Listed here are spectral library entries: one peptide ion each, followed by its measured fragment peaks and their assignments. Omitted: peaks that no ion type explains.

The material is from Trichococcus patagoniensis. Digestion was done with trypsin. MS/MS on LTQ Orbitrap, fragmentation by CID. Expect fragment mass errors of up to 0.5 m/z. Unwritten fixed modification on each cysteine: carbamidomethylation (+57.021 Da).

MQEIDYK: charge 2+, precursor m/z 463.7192
260.11 [22] b2
310.21 [76] y2
389.00 [13] b3
407.11 [4] y3-H2O
425.02 [5] y3
454.34 [43] precursor-H2O++
521.20 [3] y4-NH3
538.08 [10] y4
600.01 [8] b5-NH3
617.06 [78] b5
667.14 [100] y5
780.06 [4] b6
795.32 [28] y6
Estimated confidence: firm, 99%

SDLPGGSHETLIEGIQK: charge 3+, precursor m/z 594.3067
400.70 [4] y7++
489.22 [6] y14+++
526.78 [19] y15+++ or b6
547.84 [6] b11++
627.96 [2] y11++
684.84 [8] y13++
687.27 [3] y6
733.28 [100] y14++
754.07 [2] b15++
789.86 [15] y15++
817.83 [8] b16++
Estimated confidence: firm, 99%

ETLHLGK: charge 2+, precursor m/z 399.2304
204.18 [1] y2
317.20 [1] y3
390.18 [100] precursor-H2O++
463.03 [3] b4-H2O
567.30 [2] y5
576.18 [2] b5-H2O
Estimated confidence: firm, 99%